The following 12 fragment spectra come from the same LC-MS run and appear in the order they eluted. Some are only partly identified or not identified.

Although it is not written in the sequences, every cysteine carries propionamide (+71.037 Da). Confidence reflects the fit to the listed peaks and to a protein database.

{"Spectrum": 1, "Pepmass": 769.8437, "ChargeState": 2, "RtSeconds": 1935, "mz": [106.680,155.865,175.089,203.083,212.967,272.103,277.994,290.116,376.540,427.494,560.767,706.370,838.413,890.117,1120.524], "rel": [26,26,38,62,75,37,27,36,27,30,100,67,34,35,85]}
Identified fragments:
ion	m/z
a2+	175.09
b2+	203.08
b3-H2O+	272.10
b3+	290.12
y11++	560.77
y11+	1120.52
First choice: AMSEPNAGSDVVSM[+15.9949]K
Certainty: fairly high
Protein: Isovaleryl-CoA dehydrogenase, mitochondrial (IVD, Q3SZI8)
Order not fixed by the main ion series: A1-M2, P5-K15

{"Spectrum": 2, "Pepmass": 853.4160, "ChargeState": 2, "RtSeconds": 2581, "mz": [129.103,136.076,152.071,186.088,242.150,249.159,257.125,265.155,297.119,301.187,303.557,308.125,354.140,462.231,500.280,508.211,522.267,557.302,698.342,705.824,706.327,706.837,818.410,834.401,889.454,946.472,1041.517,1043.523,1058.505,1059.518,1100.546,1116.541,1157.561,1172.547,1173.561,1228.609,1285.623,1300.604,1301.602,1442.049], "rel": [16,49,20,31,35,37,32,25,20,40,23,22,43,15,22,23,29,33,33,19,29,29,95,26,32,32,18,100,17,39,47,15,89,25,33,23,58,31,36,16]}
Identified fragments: none
First choice: no peptide assigned

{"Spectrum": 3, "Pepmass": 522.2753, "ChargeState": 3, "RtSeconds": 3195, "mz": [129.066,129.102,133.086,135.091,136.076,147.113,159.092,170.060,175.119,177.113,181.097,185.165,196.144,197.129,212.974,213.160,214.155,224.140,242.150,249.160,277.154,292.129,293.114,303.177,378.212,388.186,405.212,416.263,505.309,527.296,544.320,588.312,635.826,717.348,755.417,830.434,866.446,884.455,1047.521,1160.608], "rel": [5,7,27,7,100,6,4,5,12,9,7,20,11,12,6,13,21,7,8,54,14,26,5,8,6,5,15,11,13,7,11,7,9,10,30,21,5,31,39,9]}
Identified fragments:
ion	m/z
Y immonium	136.08
y1+	175.12
int QI-CO	214.16
int QI	242.15
a2+	249.16
b2+	277.15
int YQ	292.13
int YE	293.11
y2+	303.18
y7++	378.21
b3-NH3+	388.19
b3+	405.21
y3+	416.26
y4-NH3+	527.30
y4+	544.32
y11-H2O++	635.83
y7+	755.42
y8-H2O+	866.45
y8+	884.46
y9+	1047.52
y10+	1160.61
First choice: IYQIYEGT[-18.0106]AQIQR
Certainty: fairly high
Protein: Medium-chain specific acyl-CoA dehydrogenase, mitochondrial (ACADM, Q3SZB4)
Order not fixed by the main ion series: I1-Y2, G7-A9

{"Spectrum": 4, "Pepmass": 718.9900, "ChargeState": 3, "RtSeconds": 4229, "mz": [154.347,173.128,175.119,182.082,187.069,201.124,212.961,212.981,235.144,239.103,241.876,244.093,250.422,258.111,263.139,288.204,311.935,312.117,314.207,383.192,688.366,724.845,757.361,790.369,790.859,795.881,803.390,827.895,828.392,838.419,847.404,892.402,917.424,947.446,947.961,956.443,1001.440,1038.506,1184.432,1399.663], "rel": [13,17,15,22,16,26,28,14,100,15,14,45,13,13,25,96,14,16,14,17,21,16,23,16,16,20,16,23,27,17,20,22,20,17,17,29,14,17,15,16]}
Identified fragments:
ion	m/z
y1+	175.12
b2+	244.09
y2+	288.20
y6+	688.37
y7+	803.39
y15++	827.90
y15++ isotope	828.39
y16++	892.40
y8+	917.42
y17-H2O++	947.45
y17++	956.44
First choice: DQQEAALVDM[+15.9949]VNDGVEDLR, carrying a sodium ion in place of a proton (+21.982 Da) at an undetermined site
Certainty: low

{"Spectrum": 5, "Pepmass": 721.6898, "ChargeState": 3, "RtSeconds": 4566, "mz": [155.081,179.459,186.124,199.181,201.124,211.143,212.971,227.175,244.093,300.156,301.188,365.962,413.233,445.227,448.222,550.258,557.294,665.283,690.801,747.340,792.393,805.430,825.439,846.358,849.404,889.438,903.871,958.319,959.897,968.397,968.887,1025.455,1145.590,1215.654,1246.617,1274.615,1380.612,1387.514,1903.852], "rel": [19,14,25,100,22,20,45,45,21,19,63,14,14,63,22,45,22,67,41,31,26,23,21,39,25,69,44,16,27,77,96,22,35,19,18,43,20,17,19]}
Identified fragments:
ion	m/z
y2-H2O+	186.12
int LGE	300.16
y3+	301.19
y9++	445.23
y4+	448.22
b6+	557.29
y13++	690.80
y14++	747.34
y8+	792.39
y9+	889.44
b11+	1145.59
b12+	1274.62
y13+	1380.61
First choice: SGLGELILPENEPGSSIM[+15.9949]PGK with a sodium ion in place of a proton (+21.982 Da); the site is not settled
Certainty: low

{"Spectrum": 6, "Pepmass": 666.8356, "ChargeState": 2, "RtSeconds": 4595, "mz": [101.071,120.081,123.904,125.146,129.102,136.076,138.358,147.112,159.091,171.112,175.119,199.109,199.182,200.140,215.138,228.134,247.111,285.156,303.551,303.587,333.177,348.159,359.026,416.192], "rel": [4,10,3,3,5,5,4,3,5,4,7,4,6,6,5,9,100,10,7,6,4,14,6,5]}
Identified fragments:
ion	m/z
int LG	171.11
int TP	199.11
a2+	200.14
int IT	215.14
b2+	228.13
y2+	247.11
b3+	285.16
y3+	348.16
b4+	416.19
First choice: NLGMIAGGTGITPM
Certainty: medium

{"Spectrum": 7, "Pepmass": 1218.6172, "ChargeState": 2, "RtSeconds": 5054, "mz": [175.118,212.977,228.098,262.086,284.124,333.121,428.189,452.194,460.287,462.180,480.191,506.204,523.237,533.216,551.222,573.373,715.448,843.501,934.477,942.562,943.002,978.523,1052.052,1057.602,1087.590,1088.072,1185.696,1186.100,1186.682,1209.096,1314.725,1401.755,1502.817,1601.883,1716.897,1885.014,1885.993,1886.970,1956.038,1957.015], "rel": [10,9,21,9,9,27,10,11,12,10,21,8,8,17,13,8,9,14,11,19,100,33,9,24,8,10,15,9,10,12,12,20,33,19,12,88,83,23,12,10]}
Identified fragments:
ion	m/z
y1+	175.12
b2+	262.09
int PAD	284.12
b3+	333.12
a4+	452.19
y4+	460.29
b4-H2O+	462.18
b4+	480.19
a5+	523.24
b5-H2O+	533.22
b5+	551.22
y5+	573.37
y7+	715.45
y8+	843.50
y18-NH3++	934.48
y9+	942.56
y18++	943.00
y19++	978.52
y20++	1052.05
y10+	1057.60
y21++	1087.59
y11+	1185.70
precursor-H2O++	1209.10
y12+	1314.73
y13+	1401.76
y14+	1502.82
y15+	1601.88
y16+	1716.90
y18+	1885.01
y19+	1956.04
First choice: SCAFAPADVTSEKDVQAALTLAR as its M+1 isotope
Certainty: high
Protein: 3-hydroxyacyl-CoA dehydrogenase type-2 (HSD17B10, O02691)
Order not fixed by the main ion series: S1-C2, P6-A7, T20-A22

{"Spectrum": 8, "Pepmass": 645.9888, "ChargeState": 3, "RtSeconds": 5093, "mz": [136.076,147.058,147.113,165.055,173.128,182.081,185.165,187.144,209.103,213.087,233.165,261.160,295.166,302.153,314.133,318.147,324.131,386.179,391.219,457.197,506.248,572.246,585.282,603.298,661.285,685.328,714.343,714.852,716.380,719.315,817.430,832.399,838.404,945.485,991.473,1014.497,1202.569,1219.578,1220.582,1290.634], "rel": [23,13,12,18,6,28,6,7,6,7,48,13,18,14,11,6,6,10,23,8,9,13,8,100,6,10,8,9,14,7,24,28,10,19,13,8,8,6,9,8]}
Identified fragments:
ion	m/z
y1+	147.11
int HA	209.10
int PD	213.09
a2+	233.17
b2+	261.16
y5++	302.15
int PDT	314.13
int HAD	324.13
int TFH	386.18
y3+	391.22
y4+	506.25
y5-H2O+	585.28
y5+	603.30
y12++	714.34
y6+	716.38
y7+	817.43
b7+	832.40
y14++	838.40
b8+	945.49
y8+	991.47
b10-H2O+	1202.57
y10+	1219.58
b10+	1220.58
y11+	1290.63
First choice: LFTFHADICTLPDTE[+14.0157]K
Certainty: fairly high
Protein: Albumin (ALB, P02769)
Order not fixed by the main ion series: L1-F2, T3-F4, T14-E15

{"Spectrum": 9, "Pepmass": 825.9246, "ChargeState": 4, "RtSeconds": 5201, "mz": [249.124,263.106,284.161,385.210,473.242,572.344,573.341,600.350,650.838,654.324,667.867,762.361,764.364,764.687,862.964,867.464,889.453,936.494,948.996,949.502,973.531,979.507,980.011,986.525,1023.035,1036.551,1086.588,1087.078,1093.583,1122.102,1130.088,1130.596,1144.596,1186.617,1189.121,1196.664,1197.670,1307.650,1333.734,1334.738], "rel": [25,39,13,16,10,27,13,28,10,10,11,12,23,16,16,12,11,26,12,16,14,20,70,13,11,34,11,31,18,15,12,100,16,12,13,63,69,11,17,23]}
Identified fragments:
ion	m/z
b2+	249.12
y6+	572.34
y12++	600.35
y10+	973.53
y21-NH3++	1130.09
y21-NH3++ isotope	1130.60
y22++	1189.12
First choice: TFTTQETITNAETAKEWFLLSAKDPSAVAK as its M+2 isotope
Certainty: low
Other candidates: TFTTQ[+0.9840]ETITNAETAKEWFLLSAKDPSAVAK as its M+1 isotope, very low; TFTTQETITN[+0.9840]AETAKEWFLLSAKDPSAVAK as its M+1 isotope, very low
The 1 Da shift has two readings: isotope or deamidation.

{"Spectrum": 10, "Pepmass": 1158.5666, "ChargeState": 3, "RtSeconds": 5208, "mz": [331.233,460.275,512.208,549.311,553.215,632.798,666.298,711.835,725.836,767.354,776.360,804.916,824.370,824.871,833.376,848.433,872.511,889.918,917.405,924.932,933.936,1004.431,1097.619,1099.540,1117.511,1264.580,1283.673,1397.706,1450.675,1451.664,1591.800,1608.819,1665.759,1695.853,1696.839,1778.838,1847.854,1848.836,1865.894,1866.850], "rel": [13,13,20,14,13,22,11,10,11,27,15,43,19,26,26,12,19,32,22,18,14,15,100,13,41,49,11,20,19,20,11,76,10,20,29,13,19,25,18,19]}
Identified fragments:
ion	m/z
y3+	331.23
y4+	460.28
int PNGGGE	512.21
y10++	549.31
b6+	553.22
b12++	632.80
b7+	666.30
b13++	725.84
b14-H2O++	767.35
b14++	776.36
y16++	804.92
b15-H2O++	824.37
b15-NH3++	824.87
b15++	833.38
y17++	848.43
y8+	872.51
b16++	889.92
b9+	917.41
b17-NH3++	924.93
b10+	1004.43
y10+	1097.62
b11+	1117.51
b12+	1264.58
y12+	1283.67
y14+	1397.71
b13+	1450.68
y16-NH3+	1591.80
y16+	1608.82
b15+	1665.76
y17+	1695.85
b16+	1778.84
b17-H2O+	1847.85
b17-NH3+	1848.84
b17+	1865.89
First choice: FN[-17.0265]GGGHINHSIFWTNLSPNGGGEPQGELLEAIK
Certainty: medium

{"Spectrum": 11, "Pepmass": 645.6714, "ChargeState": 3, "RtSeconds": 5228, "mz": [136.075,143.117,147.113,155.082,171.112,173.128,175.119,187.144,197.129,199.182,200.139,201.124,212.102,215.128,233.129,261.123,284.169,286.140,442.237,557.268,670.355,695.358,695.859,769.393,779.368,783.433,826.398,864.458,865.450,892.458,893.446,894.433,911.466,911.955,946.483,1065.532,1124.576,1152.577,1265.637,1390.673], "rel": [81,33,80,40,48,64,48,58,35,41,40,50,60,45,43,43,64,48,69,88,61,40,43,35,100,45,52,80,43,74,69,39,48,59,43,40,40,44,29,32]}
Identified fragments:
ion	m/z
Y immonium	136.08
a2+	143.12
y1+	147.11
b2+	171.11
int PN	212.10
int PY-CO	233.13
int PY	261.12
y2+	284.17
int IDG	286.14
y4+	442.24
y5+	557.27
y6+	670.36
b7+	779.37
y7+	783.43
y14++	826.40
a8+	864.46
b8+	892.46
y16++	911.47
y8+	946.48
a10+	1124.58
b10+	1152.58
b11+	1265.64
First choice: LGLDFPNLPYLIDGTHK and a sodium ion in place of a proton (+21.982 Da), position not fixed by the fragments
Certainty: fairly high

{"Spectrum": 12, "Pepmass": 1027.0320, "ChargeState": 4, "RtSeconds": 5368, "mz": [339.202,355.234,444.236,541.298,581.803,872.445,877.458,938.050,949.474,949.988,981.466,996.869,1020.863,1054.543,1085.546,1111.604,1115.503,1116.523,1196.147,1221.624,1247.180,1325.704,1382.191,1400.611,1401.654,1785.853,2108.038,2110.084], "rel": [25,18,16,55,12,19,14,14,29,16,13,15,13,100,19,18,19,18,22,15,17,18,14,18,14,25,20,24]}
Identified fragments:
ion	m/z
int PLQ	339.20
b3+	355.23
b8+	872.45
y6+	877.46
y15++	949.47
y26+++	996.87
y17++	1054.54
y8+	1085.55
b10+	1115.50
y20++	1196.15
y23++	1325.70
First choice: LQIAACSNQDPLQGTTGLIPLLGIDVWEHAYYLQYK as its M+2 isotope
Certainty: fairly high
Protein: Superoxide dismutase [Mn], mitochondrial (SOD2, P41976)
Order not fixed by the main ion series: L1-I3, A4-N8, Q9-D10, P11-Q13, G14-T16, G17-I19, P20-L21, L22-E28, H29-A30, Y31-K36

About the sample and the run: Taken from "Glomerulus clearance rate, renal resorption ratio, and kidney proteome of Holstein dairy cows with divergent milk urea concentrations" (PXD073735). Taxon: Bos taurus. Sample details: strain: German Holstein; material: kidney cortex and medulla; medium: total mixed ration, 15% crude protein. The proteins underwent trypsin digestion. Source instrument: Q Exactive HF.